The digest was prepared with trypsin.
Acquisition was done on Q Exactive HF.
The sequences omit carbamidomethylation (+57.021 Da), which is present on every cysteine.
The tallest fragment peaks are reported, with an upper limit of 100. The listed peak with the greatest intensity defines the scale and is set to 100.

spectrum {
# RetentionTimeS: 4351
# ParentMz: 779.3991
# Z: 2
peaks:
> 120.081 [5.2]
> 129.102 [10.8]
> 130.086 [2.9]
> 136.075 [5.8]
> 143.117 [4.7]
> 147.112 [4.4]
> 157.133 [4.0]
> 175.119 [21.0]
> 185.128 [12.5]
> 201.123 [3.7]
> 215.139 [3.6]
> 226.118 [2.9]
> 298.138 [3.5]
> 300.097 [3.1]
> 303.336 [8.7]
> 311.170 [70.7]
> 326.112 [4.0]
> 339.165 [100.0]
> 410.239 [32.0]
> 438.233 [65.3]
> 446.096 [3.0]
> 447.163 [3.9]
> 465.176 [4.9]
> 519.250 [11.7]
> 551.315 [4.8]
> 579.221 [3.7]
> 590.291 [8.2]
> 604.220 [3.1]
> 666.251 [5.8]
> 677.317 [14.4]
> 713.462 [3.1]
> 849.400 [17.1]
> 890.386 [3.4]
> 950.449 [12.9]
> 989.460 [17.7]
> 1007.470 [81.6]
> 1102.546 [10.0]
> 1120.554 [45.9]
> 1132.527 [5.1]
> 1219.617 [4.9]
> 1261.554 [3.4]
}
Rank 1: [-17.0265]-QGAVVIGTATSASGAER, high
Modified residues: cyclisation to pyroglutamate on the N-terminus | Molecular formula: C64H108N20O25 | Precursor mass error: +2.7 ppm | Share of listed intensity explained: 81% | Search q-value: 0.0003
Peak annotations:
339.165,b4
1007.470,y11
311.170,a4
438.233,b5
1120.554,y12
410.239,a5
175.119,y1
989.460,y11-H2O
849.400,y9
677.317,y7
950.449,y10
519.250,y5
1102.546,y12-H2O
590.291,y6
1219.617,y13
551.315,b6